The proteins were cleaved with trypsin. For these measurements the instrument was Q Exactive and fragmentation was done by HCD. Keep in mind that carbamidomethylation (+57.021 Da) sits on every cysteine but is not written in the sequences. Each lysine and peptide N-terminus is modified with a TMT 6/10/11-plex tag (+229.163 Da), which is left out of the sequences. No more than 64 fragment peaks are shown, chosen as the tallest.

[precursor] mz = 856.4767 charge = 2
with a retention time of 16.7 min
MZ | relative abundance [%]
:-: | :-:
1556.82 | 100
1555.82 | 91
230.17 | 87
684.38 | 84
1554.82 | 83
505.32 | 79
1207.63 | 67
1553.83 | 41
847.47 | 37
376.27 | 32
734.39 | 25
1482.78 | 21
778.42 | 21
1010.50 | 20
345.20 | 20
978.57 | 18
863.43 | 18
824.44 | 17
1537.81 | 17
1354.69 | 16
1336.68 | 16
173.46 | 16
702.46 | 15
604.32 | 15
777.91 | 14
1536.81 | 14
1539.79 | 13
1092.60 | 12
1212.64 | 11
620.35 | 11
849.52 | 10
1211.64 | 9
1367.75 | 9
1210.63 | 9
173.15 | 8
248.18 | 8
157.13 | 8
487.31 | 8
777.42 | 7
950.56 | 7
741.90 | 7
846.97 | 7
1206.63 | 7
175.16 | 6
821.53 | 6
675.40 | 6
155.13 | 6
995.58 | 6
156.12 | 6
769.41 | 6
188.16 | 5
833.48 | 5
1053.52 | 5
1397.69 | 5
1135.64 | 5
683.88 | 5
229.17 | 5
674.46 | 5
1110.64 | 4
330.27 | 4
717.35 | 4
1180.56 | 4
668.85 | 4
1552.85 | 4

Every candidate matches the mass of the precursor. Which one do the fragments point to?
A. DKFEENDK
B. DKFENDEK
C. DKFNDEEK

B

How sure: firm
Fragment matches:
tag ion 230.17
b1 345.20
y1 376.27
y2-H2O 487.31
y2 505.32
b6++ 604.32
y3 620.35
b7++ 668.85
a2 674.46
y7++ 684.38
b2 702.46
y4-NH3 717.35
y4 734.39
a3 821.53
prec-H2O++ 847.47
b3 849.52
y5 863.43
a4 950.56
b4 978.57
y6 1010.50
b5 1092.60
b6 1207.63
b7 1336.68
y7 1367.75